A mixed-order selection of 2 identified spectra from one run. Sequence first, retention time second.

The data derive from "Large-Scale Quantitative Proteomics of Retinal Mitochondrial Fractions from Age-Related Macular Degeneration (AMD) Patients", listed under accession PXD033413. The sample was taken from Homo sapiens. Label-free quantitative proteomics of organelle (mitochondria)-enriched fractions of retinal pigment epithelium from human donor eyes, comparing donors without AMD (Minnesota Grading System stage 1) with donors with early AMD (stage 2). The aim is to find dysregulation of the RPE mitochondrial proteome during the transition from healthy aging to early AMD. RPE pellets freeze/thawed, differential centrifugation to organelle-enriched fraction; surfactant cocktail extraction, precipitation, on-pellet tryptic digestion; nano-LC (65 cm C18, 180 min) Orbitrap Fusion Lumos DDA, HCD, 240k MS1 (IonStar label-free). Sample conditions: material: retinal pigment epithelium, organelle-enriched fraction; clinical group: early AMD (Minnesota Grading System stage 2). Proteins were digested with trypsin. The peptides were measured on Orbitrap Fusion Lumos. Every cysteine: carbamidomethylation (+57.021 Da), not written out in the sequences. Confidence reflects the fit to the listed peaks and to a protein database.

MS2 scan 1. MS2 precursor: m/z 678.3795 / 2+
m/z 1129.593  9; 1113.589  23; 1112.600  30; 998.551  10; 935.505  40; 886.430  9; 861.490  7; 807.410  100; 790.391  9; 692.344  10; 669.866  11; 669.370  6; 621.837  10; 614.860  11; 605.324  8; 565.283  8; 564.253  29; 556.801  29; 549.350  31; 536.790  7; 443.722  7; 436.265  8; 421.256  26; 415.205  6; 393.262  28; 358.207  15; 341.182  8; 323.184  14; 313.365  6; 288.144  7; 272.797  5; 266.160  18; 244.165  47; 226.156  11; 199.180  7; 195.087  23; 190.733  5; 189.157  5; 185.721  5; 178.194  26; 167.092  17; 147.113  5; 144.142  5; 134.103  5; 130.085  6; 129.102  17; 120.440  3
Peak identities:
807.410	y7
244.165	y2
935.505	y8
549.350	b5
1112.600	b10
564.253	int(PSQHN)
556.801	b10 2+
393.262	a4
421.256	b4
195.087	int(GH)
266.160	int(HK)
129.102	y1-H2O
167.092	int(GH-CO)
358.207	y3
323.184	int(GHK)
669.866	p-NH3 2+
226.156	y2-H2O
621.837	y11 2+
692.344	y6-H2O
998.551	b9
790.391	y7-NH3
1129.593	y10
436.265	int(LGHK)
605.324	b11 2+
341.182	y3-NH3
199.180	a2
861.490	b8
536.790	y9 2+
669.370	p-H2O 2+
130.085	y1-NH3
147.113	y1
Best hit: LLGHKPSQHNPK 0.99
RT: 22.0 min

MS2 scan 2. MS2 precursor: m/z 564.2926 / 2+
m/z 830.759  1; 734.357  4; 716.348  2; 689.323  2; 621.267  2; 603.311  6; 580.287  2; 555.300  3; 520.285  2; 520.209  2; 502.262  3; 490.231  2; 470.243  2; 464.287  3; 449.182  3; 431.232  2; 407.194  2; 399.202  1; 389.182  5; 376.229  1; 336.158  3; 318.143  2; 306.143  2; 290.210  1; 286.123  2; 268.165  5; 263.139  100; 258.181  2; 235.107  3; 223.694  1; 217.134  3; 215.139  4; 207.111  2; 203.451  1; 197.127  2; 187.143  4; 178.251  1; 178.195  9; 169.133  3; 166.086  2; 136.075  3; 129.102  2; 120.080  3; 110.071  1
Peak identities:
263.139	y2
268.165	b3-H2O
734.357	b7-H2O
215.139	b2
187.143	a2
136.075	Y immonium
120.080	F immonium
235.107	int(AY)
336.158	int(TAY)
502.262	b5-H2O
431.232	b4-H2O
207.111	int(AY-CO)
407.194	int(TAYA)
197.127	b2-H2O
258.181	a3
318.143	int(TAY-H2O)
306.143	int(AYA)
166.086	y1
376.229	y3
Best hit: LTAYAMTIPF 0.99
RT: 141.4 min